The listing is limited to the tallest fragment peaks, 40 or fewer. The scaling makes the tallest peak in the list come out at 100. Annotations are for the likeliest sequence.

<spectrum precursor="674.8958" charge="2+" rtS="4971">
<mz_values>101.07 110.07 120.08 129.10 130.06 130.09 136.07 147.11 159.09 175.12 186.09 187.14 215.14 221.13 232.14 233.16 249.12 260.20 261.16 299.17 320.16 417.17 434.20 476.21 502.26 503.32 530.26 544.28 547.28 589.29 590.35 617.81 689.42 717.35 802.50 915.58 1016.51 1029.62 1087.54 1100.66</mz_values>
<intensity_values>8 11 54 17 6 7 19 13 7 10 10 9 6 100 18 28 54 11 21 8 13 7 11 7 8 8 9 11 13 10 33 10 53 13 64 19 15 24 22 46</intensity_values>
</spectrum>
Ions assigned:
147.11	y1
260.20	y2
503.32	y5
590.35	y6
689.42	y7
802.50	y8
915.58	y9
1029.62	y10
1100.66	y11
249.12	b2
320.16	b3
434.20	b4
547.28	b5
129.10	y1-H2O
130.09	y1-NH3
417.17	b4-NH3
530.26	b5-NH3
221.13	a2
186.09	internal-AN
299.17	internal-ANL
120.08	immonium F
Likeliest peptide: TFANLLVSSGVLK
ID confidence: good
Also possible: none found
PTMs: none; Elemental formula: C62H105N15O18; Calculated mass: 1347.7762 Da; Precursor error: +0.6 ppm; Bonds covered: 9 of 12; Observed mass: 1347.777 Da; Residues the ladder does not order: T1-F2, S9-V11

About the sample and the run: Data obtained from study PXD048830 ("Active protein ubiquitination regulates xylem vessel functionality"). The sample originates from Arabidopsis thaliana. Urea lysis, filter-aided trypsin digestion, K-ε-GG immunoaffinity enrichment of ubiquitinated peptides, label-free; EASY-nLC 1200 C18 115 min gradient, Q Exactive Plus, data-dependent TOP15. Protease used: trypsin. Instrument: Q Exactive Plus; fragmentation: HCD.